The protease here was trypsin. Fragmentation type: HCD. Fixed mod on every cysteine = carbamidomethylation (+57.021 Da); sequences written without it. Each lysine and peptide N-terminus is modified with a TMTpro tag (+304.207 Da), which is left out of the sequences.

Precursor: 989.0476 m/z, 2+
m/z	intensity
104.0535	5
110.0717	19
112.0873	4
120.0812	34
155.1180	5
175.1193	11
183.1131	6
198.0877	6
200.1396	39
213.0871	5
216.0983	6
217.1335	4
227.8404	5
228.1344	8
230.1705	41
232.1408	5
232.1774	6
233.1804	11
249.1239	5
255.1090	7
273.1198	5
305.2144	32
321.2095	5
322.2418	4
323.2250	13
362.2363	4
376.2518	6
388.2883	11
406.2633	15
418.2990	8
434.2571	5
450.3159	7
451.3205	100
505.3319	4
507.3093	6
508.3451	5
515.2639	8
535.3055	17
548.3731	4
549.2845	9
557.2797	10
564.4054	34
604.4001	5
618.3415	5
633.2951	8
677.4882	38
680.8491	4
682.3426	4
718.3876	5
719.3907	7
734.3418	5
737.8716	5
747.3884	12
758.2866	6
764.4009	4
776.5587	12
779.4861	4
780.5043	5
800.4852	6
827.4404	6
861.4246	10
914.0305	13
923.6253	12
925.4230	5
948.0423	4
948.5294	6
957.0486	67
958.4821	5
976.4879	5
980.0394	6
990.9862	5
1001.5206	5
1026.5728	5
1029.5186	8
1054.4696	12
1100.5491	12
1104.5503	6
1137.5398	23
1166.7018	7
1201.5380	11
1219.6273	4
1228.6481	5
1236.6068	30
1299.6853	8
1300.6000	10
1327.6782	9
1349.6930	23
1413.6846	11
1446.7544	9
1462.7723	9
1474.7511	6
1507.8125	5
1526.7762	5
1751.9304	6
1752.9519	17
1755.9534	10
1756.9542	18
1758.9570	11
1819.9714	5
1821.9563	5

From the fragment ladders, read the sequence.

The precursor has m/z 989.0476 and charge 2+, which gives a neutral mass of 1976.081 Da.

y series, read from the C-terminus, starting from water plus a proton (19.018):
y1 451.3205: +432.3027 = K(+304.21)
y2 564.4054: +113.0849 = L/I
y3 677.4882: +113.0828 = L/I
y4 776.5587: +99.0705 = V
y5 923.6253: +147.0666 = F
y7 1166.7018: +243.0765 = perhaps D + Q, or E + N (order unknown)
Step from the last y ion to MH+: 810.39 = residues not identified by this step

b series read N-terminus first; origin at a proton (1.007):
b1 406.2633: +405.2560 = T with the terminal +304.21
b2 535.3055: +129.0422 = E
b3 682.3426: +147.0371 = M(+15.99)
b5 925.4230: +243.0804 = perhaps D + Q, or E + N (order unknown)
b6 1054.4696: +129.0466 = E
b7 1201.5380: +147.0684 = F
b8 1300.6000: +99.0620 = V
b9 1413.6846: +113.0846 = L/I
b10 1526.7762: +113.0916 = L/I
Last b ion to whole peptide (MH+, less water): 432.30 = K(+304.21)

Joining the ladders at b 682.3426 and y 1166.7018: 129.05 = E
Joining the ladders at b 925.4230 and y 1166.7018: 114.03 = N

The peptide that matches is TEM[Oxidation]ENEFVLIK, with a calculated mass of 1976.079 Da. Caveat: nothing in these steps tells L from I.

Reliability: 99%
What each peak is: 104.0535 is imm M; 120.0812 is imm F; 305.2144 is tag ion; 406.2633 is b1+; 451.3205 is y1+; 507.3093 is a2+; 535.3055 is b2+; 564.4054 is y2+; 618.3415 is b3-CH4SO+; 677.4882 is y3+; 682.3426 is b3+; 747.3884 is b4-CH4SO+; 776.5587 is y4+; 861.4246 is b5-CH4SO+; 923.6253 is y5+; 925.4230 is b5+; 957.0486 is p-CH4SO++; 980.0394 is p-H2O++; 1054.4696 is b6+; 1137.5398 is b7-CH4SO+; 1166.7018 is y7+; 1201.5380 is b7+; 1236.6068 is b8-CH4SO+; 1300.6000 is b8+; 1349.6930 is b9-CH4SO+; 1413.6846 is b9+; 1462.7723 is b10-CH4SO+; 1526.7762 is b10+